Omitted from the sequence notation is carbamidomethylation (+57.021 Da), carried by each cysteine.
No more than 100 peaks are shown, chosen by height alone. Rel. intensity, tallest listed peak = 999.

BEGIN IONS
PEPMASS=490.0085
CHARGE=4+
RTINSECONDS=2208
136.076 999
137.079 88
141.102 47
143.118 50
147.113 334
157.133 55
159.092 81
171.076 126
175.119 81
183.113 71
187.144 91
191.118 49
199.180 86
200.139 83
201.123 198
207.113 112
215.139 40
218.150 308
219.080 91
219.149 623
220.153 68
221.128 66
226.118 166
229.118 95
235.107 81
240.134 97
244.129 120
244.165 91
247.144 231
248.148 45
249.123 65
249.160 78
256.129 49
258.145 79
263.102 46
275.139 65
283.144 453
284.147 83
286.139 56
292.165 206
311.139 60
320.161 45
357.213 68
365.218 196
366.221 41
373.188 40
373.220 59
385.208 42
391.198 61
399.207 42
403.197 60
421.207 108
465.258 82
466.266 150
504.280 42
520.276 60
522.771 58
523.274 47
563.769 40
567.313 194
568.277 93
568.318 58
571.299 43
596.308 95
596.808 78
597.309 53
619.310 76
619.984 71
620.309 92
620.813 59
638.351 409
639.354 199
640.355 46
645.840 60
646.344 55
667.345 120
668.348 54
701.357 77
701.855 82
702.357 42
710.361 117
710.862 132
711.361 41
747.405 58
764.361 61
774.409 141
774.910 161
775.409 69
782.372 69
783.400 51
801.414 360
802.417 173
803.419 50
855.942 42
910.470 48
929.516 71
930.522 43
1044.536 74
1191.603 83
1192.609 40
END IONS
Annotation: y1 +K at 147.11, y2 +A at 218.15, y3 +F at 365.22, y3^2 at 183.11, y4 +T at 466.27, y5 +T at 567.31, y6 +A at 638.35, y7 +Y at 801.41, y8 +K at 929.52, y8^2 at 465.26, y9 +D at 1044.54, y9^2 at 522.77, y10 +F at 1191.60, y10^2 at 596.31, y11^2 +V at 645.84, y12^2 +E at 710.36, y13^2 +K at 774.41, y14^2 +Y at 855.94, y15^3 +F at 619.98, b2 +VF at 247.14, b5 +YKE at 667.35, y2-H2O at 200.14, y2-NH3 at 201.12, y7-H2O at 783.40, y12-H2O^2 at 701.36, a2 at 219.15, a5 at 639.35, YA-CO internal at 207.11, TF-CO internal at 221.13, EV internal at 229.12, YA internal at 235.11, KE-H2O internal at 240.13, DK internal at 244.13, TF internal at 249.12, KE internal at 258.15, FD internal at 263.10, FY-CO internal at 283.14, YK internal at 292.17, FY internal at 311.14, TFA internal at 320.16, KEV internal at 357.21, FDK internal at 391.20, YKE-H2O internal at 403.20, YKE internal at 421.21, KEVF internal at 504.28, YKEV internal at 520.28, FYKE internal at 568.28, Imm-Y at 136.08, Imm-Y 13C at 137.08, a2 13C at 220.15, b2 13C at 248.15, FY-CO internal 13C at 284.15, y3 13C at 366.22, y9^2 13C at 523.27, y5 13C at 568.32, y10^2 13C at 596.81, y10^2 13C2 at 597.31, a5 13C at 640.36, y11^2 13C at 646.34, b5 13C at 668.35, y12-H2O^2 13C at 701.86, y12-H2O^2 13C2 at 702.36, y12^2 13C at 710.86, y12^2 13C2 at 711.36, y13^2 13C at 774.91, y13^2 13C2 at 775.41, y7 13C at 802.42, y7 13C2 at 803.42, y8 13C at 930.52, y10 13C at 1192.61
Match: VFYKEVFDKYATTFAK - 0.99
Modifications: none
Formula: C96H137N19O25
Calculated mass: 1956.0033 Da
Mass error: +0.8 ppm
Share of listed intensity explained: 82%
Backbone bonds with an ion: 15 of 15
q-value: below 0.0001
Source protein: Isocitrate dehydrogenase [NADP] (icd, B6EIM0)
Position in protein: 275-290
Protein's organism: Aliivibrio salmonicida

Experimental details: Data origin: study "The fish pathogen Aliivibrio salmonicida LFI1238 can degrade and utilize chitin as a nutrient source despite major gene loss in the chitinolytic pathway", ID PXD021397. Sample from Aliivibrio salmonicida LFI1238. The study tests whether the fish pathogen Aliivibrio salmonicida LFI1238 can degrade and use chitin despite gene decay in its chitinolytic pathway. Proteomics was done on cultures grown on beta-chitin as the sole carbon source, split into supernatant, cell pellet and substrate-bound fractions, to detect the chitinase and lytic polysaccharide monooxygenases. The sample: strain: LFI1238; medium: minimal medium with 1% beta-chitin as sole carbon source; time: mid-exponential phase. Proteolytic enzyme: trypsin. Mass spectrometer: Q Exactive. Fragmentation method: HCD.